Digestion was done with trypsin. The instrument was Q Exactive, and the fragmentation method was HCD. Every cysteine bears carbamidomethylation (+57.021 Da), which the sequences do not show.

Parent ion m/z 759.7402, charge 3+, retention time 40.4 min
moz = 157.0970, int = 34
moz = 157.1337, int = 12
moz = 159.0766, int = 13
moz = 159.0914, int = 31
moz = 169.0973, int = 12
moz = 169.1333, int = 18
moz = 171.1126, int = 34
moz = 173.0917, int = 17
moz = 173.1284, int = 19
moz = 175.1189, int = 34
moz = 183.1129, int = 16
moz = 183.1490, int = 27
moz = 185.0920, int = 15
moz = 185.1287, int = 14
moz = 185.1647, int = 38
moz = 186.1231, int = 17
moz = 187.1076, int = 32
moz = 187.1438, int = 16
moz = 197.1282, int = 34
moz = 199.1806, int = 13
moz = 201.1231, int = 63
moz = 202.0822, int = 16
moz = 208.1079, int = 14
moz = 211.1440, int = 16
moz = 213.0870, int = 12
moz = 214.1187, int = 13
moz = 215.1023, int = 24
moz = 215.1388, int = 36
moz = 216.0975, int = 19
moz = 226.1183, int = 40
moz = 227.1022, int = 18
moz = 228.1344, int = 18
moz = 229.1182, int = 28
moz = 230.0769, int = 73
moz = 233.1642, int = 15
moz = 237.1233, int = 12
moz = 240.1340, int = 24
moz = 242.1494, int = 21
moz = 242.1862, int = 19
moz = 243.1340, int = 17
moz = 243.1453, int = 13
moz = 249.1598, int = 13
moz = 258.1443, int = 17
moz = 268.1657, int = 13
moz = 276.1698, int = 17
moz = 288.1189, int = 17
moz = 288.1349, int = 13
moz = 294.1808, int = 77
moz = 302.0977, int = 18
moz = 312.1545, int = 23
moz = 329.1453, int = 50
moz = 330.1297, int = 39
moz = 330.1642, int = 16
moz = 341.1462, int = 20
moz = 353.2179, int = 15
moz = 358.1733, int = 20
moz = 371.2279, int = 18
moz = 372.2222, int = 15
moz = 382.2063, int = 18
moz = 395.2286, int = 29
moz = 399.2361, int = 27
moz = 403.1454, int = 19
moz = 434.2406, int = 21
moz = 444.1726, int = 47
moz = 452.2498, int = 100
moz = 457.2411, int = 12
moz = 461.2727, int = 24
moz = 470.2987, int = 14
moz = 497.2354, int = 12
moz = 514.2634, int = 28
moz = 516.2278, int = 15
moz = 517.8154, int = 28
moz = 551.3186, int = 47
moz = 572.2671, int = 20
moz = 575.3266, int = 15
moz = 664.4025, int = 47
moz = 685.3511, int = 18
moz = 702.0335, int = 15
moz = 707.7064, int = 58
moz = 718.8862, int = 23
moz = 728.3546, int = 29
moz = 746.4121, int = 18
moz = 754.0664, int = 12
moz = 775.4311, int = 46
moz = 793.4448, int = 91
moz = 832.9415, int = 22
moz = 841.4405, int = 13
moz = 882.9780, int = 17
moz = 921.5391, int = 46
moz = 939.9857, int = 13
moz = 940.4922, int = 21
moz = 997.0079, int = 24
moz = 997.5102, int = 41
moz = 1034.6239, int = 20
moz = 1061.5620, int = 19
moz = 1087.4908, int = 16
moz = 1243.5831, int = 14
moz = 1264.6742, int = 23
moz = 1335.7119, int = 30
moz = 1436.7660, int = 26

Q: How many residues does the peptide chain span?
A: The peptide has 21 residues.

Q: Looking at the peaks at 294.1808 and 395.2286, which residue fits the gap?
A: Observed difference: 101.0478. Matching residue: threonine (T). Residue mass: 101.0477.

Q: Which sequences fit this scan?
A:
1. GVKNDVDLTADDLKELVGTFK (99%)

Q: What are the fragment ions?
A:
  294.18 y2+ +FK
  395.23 y3+ +T
  452.25 y4+ +G
  551.32 y5+ +V
  664.40 y6+ +L
  793.44 y7+ +E
  921.54 y8+ +K
  461.27 y8++
  1034.62 y9+ +L
  517.82 y9++
  575.33 y10++ +D
  1264.67 y11+ +D
  1335.71 y12+ +A
  1436.77 y13+ +T
  718.89 y13++
  775.43 y14++ +L
  832.94 y15++ +D
  939.99 y17++ +DV
  997.01 y18++ +N
  707.71 y19+++ +K
  157.10 b2+ +GV
  399.24 b4+ +KN
  514.26 b5+ +D
  728.35 b7+ +VD
  841.44 b8+ +L
  1243.58 b12+
  276.17 y2-H2O+
  434.24 y4-H2O+
  268.17 b3-NH3+
  382.21 b4-NH3+
  497.24 b5-NH3+
  754.07 precursor-NH3+++
  240.13 int(VGT-H2O)
  258.14 int(VGT)
  288.12 int(TAD)
  302.10 int(ADD)
  312.15 int(DLT-H2O)
  329.15 int(NDV)
  330.13 int(DVD)
  330.16 int(DLT)
  353.22 int(LKE-H2O)
  358.17 int(KND)
  371.23 int(LKE)
  403.15 int(TADD)
  444.17 int(NDVD)
  457.24 int(VKND)
  470.30 int(KELV)
  940.49 y17++ M+1
  997.51 y18++ M+1